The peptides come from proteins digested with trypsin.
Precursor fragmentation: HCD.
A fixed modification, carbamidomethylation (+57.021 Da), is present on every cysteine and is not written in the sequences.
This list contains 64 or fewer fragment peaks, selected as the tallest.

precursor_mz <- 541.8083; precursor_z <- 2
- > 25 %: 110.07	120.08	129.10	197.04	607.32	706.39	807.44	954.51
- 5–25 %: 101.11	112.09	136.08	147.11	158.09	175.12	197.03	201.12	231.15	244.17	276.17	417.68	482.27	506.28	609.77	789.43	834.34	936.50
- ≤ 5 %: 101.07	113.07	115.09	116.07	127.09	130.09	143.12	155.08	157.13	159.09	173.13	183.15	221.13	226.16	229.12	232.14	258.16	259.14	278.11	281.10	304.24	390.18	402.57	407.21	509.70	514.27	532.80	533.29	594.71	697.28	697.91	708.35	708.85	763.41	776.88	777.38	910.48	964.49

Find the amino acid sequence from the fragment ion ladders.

A neutral mass of 1081.602 Da follows from the precursor at m/z 541.8083 with charge 2+.

y series | from C-terminus | start H2O + H+ (19.018):
y1 175.12: +156.10 = R
y3 407.21: +232.09 = a gap consistent with M + T
y4 506.28: +99.07 = V
y5 607.32: +101.04 = T
y6 706.39: +99.07 = V
y7 807.44: +101.05 = T
y8 954.51: +147.07 = F
Last y -> MH+ (whole peptide): 128.10 = K

Reading, N- to C-terminus: KFTVTV[gap 232.09]R (unresolved stretches are given as masses).

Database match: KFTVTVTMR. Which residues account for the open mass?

The gap of 232.09 is TM, calculated 232.088.
Its calculated mass is 1081.595 Da, and the precursor gives 1081.602.

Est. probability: 99%
Assignments: 807.44 y_7; 954.51 y_8; 120.08 imm(F); 607.32 y_5; 706.39 y_6; 175.12 y_1; 936.50 y_8-18; 789.43 y_7-18; 506.28 y_4; 276.17 b_2; 158.09 y_1-17; 201.12 internal-TV; 112.09 imm(R-17); 101.11 a_1; 173.13 internal-TV-28; 533.29 parent-17(2+); 390.18 y_3-17; 258.16 b_2-18; 259.14 b_2-17; 407.21 y_3; 532.80 parent-18(2+)